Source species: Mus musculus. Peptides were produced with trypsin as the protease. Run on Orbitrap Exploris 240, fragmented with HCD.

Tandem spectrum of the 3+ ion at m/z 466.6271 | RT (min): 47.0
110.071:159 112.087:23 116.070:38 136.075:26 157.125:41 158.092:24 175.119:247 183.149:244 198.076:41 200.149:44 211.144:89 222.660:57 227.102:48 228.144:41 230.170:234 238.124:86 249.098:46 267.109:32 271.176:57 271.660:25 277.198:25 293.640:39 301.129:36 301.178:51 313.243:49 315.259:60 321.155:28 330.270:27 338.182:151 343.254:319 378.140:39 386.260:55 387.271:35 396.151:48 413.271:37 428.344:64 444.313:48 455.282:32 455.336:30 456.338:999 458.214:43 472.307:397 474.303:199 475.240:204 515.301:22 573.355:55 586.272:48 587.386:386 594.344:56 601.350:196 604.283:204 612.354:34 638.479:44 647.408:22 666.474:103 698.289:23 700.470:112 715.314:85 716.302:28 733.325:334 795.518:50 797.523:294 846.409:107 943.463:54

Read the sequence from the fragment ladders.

The precursor sits at m/z 466.6271 with charge 3+, so the neutral mass is 1396.859 Da.

y ions, from the C-terminus, starting at water plus a proton (19.018):
y1 175.119: +156.101 = R
y3 387.271: +212.152 = a gap that could be L/I + V
y4 474.303: +87.032 = S
y5 587.386: +113.083 = L/I
y6 700.470: +113.084 = L/I
y7 797.523: +97.053 = P
From the end of the y ladder to the whole peptide (MH+): 600.34 = residues not identified by this step

From the N-terminus, the b series, with one proton (1.007) as its origin:
b2 472.307: +471.300 = a gap that could be K(+229.16) + N
b3 601.350: +129.043 = E

That gives <471.300>EPLLS<212.152>R; these steps do not settle the rest. I and L are not distinguished.

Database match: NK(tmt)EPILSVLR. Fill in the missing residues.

471.300 = NK(tmt) (calculated 471.301)
212.152 = VL (calculated 212.152)
Calculated mass 1396.860 Da; observed 1396.859 Da.

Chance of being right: 99%
Fragment assignments:
imm(R-17) 112.087
y(1)-17 158.092
y(1) 175.119
b(2)-17^2+ 228.144
cleaved tag 230.170
y(2)-17 271.176
b(3)^2+ 301.178
y(3) 387.271
a(2) 444.313
b(2)-17 455.282
b(2) 472.307
y(4) 474.303
a(3) 573.355
y(5) 587.386
b(3) 601.350
y(6) 700.470
y(7) 797.523